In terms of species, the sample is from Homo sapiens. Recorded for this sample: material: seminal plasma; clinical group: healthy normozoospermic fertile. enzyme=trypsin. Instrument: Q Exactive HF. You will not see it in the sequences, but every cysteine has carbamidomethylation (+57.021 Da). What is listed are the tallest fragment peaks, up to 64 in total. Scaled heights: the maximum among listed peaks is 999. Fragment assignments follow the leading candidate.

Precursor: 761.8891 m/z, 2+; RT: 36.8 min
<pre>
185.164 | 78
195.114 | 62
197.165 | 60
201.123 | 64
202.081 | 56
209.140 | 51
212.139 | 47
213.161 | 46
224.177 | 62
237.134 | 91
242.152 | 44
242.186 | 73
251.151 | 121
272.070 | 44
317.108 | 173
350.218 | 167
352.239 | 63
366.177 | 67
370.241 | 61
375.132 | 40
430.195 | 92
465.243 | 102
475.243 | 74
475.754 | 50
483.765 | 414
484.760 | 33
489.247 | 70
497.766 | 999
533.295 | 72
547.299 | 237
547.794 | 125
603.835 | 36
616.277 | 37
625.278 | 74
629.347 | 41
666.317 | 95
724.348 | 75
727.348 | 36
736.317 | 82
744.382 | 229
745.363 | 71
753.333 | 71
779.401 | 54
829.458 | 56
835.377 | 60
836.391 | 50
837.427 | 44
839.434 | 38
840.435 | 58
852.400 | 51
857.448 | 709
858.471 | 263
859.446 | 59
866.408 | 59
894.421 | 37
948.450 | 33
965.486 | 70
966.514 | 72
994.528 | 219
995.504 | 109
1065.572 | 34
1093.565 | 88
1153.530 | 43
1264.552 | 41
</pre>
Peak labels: -
Match: no confident match